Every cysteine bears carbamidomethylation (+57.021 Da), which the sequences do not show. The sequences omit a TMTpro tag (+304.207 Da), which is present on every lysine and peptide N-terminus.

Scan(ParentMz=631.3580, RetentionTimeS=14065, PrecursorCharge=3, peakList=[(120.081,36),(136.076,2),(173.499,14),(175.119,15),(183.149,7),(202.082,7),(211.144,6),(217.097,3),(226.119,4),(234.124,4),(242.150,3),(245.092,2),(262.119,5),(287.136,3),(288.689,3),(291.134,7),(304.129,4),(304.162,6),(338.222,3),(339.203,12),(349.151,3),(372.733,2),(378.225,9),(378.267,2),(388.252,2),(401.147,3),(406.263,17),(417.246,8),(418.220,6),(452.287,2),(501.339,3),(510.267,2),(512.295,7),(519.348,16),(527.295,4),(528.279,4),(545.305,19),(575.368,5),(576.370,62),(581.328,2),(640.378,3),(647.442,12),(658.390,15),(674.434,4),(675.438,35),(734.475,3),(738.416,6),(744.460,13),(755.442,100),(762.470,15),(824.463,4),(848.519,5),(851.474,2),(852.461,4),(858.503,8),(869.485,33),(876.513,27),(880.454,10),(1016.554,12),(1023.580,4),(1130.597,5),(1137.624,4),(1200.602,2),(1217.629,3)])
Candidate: TIGVSNFNPLQIER (confidence 99%)
Modified residues: only the fixed ones
Molecular formula: C78[13C]7H139N21[15N]2O25
Theoretical neutral mass: 1891.0488 Da
Precursor error: +1.8 ppm
Matched intensity: 87%
Backbone bonds with an ion: 13 of 13
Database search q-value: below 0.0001
Neutral mass: 1891.052 Da
Residues whose order the peaks leave open: none
Peak labels:
175.12,y1
304.16,y2
417.25,y3
545.31,y4
658.39,y5
755.44,y6
378.23,y6²⁺
869.49,y7
1016.55,y8
1130.60,y9
1217.63,y10
406.26,b1
519.35,b2
576.37,b3
675.44,b4
762.47,b5
876.51,b6
1023.58,b7
1137.62,b8
287.14,y2-NH3
527.30,y4-H2O
528.28,y4-NH3
640.38,y5-H2O
738.42,y6-NH3
851.47,y7-H2O
852.46,y7-NH3
1200.60,y10-NH3
501.34,b2-H2O
744.46,b5-H2O
858.50,b6-H2O
378.27,a1
647.44,a4
734.48,a5
848.52,a6
183.15,int. PL-CO
202.08,int. SN
211.14,int. PL
234.12,int. NF-CO
242.15,int. LQ
262.12,int. NF
339.20,int. PLQ
349.15,int. SNF
452.29,int. PLQI
581.33,int. PLQIE
120.08,Imm-F

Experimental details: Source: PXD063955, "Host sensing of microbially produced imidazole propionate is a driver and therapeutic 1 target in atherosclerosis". Taxon: Mus musculus. The protease used was trypsin. Fragmentation by HCD; spectra measured on Orbitrap Fusion.